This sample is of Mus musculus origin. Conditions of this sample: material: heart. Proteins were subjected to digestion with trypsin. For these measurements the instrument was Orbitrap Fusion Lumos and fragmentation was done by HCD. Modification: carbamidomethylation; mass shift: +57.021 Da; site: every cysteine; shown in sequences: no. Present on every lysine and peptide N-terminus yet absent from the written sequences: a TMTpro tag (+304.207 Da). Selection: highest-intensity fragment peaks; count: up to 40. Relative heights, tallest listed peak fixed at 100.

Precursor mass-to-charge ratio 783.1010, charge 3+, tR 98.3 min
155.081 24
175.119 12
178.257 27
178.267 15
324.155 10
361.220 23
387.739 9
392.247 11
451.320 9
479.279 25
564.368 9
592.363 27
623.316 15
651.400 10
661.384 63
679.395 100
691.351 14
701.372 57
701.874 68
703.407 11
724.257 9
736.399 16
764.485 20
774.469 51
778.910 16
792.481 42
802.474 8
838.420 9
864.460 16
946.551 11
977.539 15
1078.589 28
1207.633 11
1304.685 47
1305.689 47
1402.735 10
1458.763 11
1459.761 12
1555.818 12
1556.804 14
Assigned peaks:
y1 175.119
y3 361.220
y5 623.316
y6 736.399
y7 864.460
y8 977.539
y9 1078.589
y10 1207.633
y11 1304.685
y12^2+ 701.372
y13 1458.763
y14 1555.818
b1 392.247
b2 479.279
b3 592.363
b4 679.395
b5 792.481
b7 946.551
b4-H2O 661.384
b5-H2O 774.469
a3 564.368
a4 651.400
a5 764.485
internal PG 155.081
internal PPE 324.155
y12^2+ M+1 701.874
y11 M+1 1305.689
y13 M+1 1459.761
Sequence: SSISIPGPPETLQIFDVSR (0.99)
Modified residues: only the fixed ones
Precursor mass error: +2.4 ppm
Backbone bonds with an ion: 16 of 18
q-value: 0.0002
Protein match: Titin (Ttn, A2ASS6)
Protein positions: 31716-31734
Organism: Mus musculus
Order taken from the database: F15-D16, V17-S18